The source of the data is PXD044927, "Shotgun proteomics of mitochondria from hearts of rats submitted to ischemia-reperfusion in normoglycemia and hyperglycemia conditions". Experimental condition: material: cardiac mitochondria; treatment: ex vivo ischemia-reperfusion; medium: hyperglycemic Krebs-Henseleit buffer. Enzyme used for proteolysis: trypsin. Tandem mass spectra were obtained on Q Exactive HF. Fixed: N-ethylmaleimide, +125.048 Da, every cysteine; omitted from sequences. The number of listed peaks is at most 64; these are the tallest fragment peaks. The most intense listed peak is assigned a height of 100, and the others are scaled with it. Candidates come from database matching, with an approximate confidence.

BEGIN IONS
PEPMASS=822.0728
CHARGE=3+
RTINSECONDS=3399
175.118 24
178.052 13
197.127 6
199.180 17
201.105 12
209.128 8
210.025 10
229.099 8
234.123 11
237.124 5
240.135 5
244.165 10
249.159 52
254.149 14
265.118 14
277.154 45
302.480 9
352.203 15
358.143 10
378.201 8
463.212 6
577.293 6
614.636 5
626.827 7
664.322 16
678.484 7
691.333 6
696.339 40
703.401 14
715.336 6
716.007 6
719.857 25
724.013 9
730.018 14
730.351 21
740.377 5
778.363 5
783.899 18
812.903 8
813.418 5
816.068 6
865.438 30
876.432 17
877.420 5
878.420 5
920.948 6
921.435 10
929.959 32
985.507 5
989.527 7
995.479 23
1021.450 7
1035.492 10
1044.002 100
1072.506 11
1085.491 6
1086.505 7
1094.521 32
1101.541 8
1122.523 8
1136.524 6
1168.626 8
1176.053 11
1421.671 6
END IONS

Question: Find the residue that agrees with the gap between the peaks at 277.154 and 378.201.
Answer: Taking the difference yields 101.047, in agreement with threonine (T), residue mass 101.048.

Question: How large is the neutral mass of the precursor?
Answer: Taking the proton mass 1.00728 off the m/z and then multiplying by 3 gives 2463.197 Da.

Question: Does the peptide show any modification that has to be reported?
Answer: No, none.

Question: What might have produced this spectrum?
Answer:
- IYTPMEYKGELASYDMQLRR | 99%

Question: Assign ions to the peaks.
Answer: 175.118 (y1), 201.105 (internal PM-CO), 229.099 (internal PM), 237.124 (internal YT-CO), 249.159 (a2), 265.118 (internal YT), 277.154 (b2), 352.203 (y5 2+), 358.143 (internal PME), 378.201 (b3), 626.827 (y10 2+), 696.339 (y17 3+), 703.401 (y5), 719.857 (y12 2+), 730.018 (y18 3+), 730.351 (y18 3+ isotope), 783.899 (y13 2+), 816.068 (parent-H2O 3+), 865.438 (y14 2+), 920.948 (y15-H2O 2+), 921.435 (y15-NH3 2+), 929.959 (y15 2+), 995.479 (y16 2+), 1035.492 (y17-NH3 2+), 1044.002 (y17 2+), 1094.521 (y18 2+), 1122.523 (y9-NH3), 1136.524 (b19-H2O 2+), 1176.053 (y19 2+), 1421.671 (y12-NH3)